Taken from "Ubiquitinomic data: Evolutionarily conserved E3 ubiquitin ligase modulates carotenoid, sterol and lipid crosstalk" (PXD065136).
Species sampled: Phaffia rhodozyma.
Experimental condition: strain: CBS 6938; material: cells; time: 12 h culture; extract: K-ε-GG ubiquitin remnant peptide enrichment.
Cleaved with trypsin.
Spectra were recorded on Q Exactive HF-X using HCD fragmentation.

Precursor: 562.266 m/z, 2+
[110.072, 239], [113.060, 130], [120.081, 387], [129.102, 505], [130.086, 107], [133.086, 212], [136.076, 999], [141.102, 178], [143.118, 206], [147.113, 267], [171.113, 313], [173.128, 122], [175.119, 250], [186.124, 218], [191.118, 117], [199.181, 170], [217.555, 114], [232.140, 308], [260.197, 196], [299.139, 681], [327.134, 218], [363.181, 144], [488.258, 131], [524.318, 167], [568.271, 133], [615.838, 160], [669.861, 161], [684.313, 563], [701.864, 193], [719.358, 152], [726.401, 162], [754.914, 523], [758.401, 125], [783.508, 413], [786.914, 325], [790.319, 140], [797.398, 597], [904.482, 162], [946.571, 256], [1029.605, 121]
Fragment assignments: {"y(1)": 175.119, "y(6)": 684.313, "y(7)": 797.398, "b(2)": 327.134, "a(2)": 299.139, "Y immonium": 136.076}
Best match: YYIGSAMYR
Assignment confidence: good
Also possible: nothing close
Modified residues: none; Intensity explained: 31%; Cleavages seen: 3 of 8; Organism: Phaffia rhodozyma